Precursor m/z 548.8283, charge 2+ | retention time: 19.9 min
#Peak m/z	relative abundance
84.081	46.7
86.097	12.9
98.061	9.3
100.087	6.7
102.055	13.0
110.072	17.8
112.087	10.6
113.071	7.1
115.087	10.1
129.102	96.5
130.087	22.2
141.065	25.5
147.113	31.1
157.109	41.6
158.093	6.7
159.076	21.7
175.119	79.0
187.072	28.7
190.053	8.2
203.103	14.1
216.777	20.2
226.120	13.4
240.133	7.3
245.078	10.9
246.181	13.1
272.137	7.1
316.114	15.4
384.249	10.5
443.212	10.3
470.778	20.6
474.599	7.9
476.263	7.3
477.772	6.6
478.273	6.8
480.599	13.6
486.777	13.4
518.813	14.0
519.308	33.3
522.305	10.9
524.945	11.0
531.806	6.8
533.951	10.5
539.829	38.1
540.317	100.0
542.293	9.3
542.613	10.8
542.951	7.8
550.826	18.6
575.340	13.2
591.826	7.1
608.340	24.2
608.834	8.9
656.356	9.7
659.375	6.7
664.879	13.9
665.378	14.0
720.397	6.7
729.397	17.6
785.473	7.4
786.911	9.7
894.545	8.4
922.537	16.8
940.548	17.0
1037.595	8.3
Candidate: RPALHPLHR
Conf.: 99%
Modifications: none | Elemental formula: C49H81N19O10 | Precursor error: +0.6 ppm | Backbone bonds with an ion: 5 of 8 | Organism: Mus musculus
Fragment ions: imm(L/I) 86.097 | imm(H) 110.072 | imm(R-NH3) 112.087 | y(1)-H2O 157.109 | y(1)-NH3 158.093 | y(1) 175.119 | y(8)(2+) 470.778 | prec-NH3(2+) 540.317 | b(5) 575.340 | y(5) 659.375 | b(7) 785.473 | a(8) 894.545 | b(8) 922.537 | y(8) 940.548

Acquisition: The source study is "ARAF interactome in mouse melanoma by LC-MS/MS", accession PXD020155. The sample is from Mus musculus. Recorded for this sample: strain: NRAS-mutated mouse melanoma cells; material: cultured melanoma cells; medium: HAM F-12 with 10% fetal bovine serum; extract: anti-ARAF immunoprecipitation, on-bead tryptic digest. The protease used was trypsin. The spectra come from Q Exactive HF-X, and fragmentation was by HCD.